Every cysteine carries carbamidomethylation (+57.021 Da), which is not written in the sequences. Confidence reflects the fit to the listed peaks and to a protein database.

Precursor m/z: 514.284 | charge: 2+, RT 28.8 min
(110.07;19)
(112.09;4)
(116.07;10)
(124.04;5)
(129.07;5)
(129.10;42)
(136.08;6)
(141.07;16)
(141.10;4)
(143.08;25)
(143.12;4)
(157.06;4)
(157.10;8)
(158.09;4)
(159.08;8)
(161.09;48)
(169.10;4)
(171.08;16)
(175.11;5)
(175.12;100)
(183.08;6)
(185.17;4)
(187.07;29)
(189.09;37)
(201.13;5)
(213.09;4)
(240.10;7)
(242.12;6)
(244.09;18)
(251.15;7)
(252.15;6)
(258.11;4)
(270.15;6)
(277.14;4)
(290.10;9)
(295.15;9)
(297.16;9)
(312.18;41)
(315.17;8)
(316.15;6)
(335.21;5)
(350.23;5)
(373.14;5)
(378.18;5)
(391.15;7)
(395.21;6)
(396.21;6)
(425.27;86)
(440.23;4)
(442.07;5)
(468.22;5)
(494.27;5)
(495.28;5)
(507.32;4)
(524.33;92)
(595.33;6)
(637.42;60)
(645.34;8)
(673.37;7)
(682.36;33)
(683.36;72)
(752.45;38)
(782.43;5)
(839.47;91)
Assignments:
- 175.12: y1
- 524.33: y4
- 839.47: y7
- 425.27: y3
- 637.42: y5
- 161.09: a2
- 312.18: y2
- 752.45: y6
- 189.09: b2
- 110.07: imm H
- 171.08: b2-H2O
- 295.15: y2-NH3
- 290.10: internal SSN(+0.98)
- 251.15: internal IH
- 391.15: b4
- 316.15: internal SN(+0.98)L
- 373.14: b4-H2O
- 258.11: b3-H2O
- 112.09: imm R-NH3
- 158.09: y1-NH3
Peptide call: TSSN(+0.98)LVIHR
Match probability: 0.99
Chemical formula: C43H74N14O15
Matched intensity: 60%
Neutral mass: 1026.553 Da

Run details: Origin (species): Homo sapiens. Proteins were cut into peptides with trypsin. How were the ions fragmented? By HCD.